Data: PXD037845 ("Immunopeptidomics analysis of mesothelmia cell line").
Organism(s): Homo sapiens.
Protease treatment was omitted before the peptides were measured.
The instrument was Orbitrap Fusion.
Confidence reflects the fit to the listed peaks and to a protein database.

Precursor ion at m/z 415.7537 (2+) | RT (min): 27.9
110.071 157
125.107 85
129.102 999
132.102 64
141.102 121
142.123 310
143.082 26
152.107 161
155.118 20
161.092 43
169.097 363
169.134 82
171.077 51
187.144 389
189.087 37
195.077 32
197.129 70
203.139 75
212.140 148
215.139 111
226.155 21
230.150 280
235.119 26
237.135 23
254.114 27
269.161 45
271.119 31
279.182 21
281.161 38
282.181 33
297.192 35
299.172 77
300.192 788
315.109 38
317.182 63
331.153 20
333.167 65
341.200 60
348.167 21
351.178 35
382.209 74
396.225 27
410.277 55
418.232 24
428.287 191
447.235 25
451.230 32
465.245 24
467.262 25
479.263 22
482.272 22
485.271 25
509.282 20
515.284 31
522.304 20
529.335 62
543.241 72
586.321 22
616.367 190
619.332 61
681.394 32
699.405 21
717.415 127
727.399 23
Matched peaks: y1 at 132.10, y2 at 203.14, y3 at 300.19, y4 at 428.29, y5 at 529.34, y6 at 616.37, y7 at 717.42, b2 at 215.14, b7 at 699.41, y3-H2O at 282.18, y4-H2O at 410.28, b2-H2O at 197.13, b7-H2O at 681.39, b7-H2O(2+) at 341.20, a2 at 187.14, internal KPA at 297.19, internal STK-H2O at 299.17, internal STK at 317.18, internal TSTK at 418.23
Putative peptide: LTSTKPAL
Match probability: 99%
Runners-up: none
Modifications: none
Formula: C37H67N9O12
Theoretical neutral mass: 829.4909 Da
Share of listed intensity explained: 39%
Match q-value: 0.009
Species: Homo sapiens